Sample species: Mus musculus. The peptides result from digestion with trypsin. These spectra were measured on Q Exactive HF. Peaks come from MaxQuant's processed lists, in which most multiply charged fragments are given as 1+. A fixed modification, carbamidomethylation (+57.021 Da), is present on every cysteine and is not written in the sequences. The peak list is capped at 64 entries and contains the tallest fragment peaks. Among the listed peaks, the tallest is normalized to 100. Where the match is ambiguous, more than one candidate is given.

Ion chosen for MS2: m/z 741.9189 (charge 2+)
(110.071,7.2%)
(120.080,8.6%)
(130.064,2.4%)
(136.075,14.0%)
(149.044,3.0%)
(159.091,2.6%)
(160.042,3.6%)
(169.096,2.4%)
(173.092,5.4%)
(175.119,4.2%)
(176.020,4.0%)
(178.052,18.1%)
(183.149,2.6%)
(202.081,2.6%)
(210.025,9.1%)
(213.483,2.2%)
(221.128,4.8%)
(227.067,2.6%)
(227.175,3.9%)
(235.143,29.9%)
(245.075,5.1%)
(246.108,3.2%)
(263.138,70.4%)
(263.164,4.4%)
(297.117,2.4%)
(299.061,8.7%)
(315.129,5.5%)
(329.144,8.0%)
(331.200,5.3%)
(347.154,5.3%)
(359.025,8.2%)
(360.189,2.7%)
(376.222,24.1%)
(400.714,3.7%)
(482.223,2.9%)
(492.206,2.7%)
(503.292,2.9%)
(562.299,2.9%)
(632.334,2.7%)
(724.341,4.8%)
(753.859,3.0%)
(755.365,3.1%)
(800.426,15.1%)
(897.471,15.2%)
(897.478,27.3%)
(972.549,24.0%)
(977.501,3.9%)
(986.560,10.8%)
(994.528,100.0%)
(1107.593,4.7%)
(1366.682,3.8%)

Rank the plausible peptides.
VYILPPPAEQLSR
Confidence in the match: 99%

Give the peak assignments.
imm(Y) at 136.075 | int PA at 169.096 | y1 at 175.119 | int IL at 227.175 | a2 at 235.143 | b2 at 263.138 | int AEQ at 329.144 | b3 at 376.222 | y7++ at 400.714 | y4 at 503.292 | y5 at 632.334 | y7 at 800.426 | y8 at 897.478 | y9-NH3 at 977.501 | y9 at 994.528

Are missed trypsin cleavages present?
There are none.

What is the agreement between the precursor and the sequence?
m/z calculated: 741.9194. Resulting error: -0.7 ppm.